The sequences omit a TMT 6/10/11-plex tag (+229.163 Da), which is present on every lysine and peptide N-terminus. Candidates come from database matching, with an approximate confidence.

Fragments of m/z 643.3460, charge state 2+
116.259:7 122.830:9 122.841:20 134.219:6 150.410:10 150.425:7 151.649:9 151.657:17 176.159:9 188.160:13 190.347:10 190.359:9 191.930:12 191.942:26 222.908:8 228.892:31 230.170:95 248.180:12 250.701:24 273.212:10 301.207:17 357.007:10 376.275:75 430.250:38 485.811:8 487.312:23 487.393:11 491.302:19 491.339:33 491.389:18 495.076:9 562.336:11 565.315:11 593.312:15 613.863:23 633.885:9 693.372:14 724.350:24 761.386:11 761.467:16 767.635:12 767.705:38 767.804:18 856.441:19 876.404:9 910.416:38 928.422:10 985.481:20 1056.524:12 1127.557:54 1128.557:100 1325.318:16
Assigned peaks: y1 +K = 376.275; y2 +D = 491.302; y3 +A = 562.336; y4 +M = 693.372; y5 +Y = 856.441; y6 +E = 985.481; b1 +A = 301.207; b2 +E = 430.250; b3 +Y = 593.312; b4 +M = 724.350; b6 +AD = 910.416; a1 = 273.212; a3 = 565.315; whole tag = 230.170
Top candidate: AEYMADK (secure, 99%)
PTMs: only the fixed ones; Elemental formula: C51[13C]8H94N10[15N]2O17S; Precursor mass error: -1.2 ppm; Share of listed intensity explained: 37%; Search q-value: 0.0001; From protein: Ribonuclease R (rnr, A0A7Y7QEJ4); Observed mass: 1284.677 Da; Order not fixed by the main ion series: none

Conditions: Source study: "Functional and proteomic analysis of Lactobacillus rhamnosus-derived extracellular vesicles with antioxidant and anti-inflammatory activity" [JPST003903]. The sample originates from Lacticaseibacillus rhamnosus. Experimental condition: strain: BS-Pro-8 (KCTC 15876BP); material: bacterial vesicles (extracellular vesicles and cell-derived vesicles, pooled); method: TMT 6-plex, nano-LC C18, Orbitrap Exploris 480; tmt channels: extracellular vesicles and cell-derived vesicles. Protease for the digest: trypsin. MS/MS fragmentation: HCD.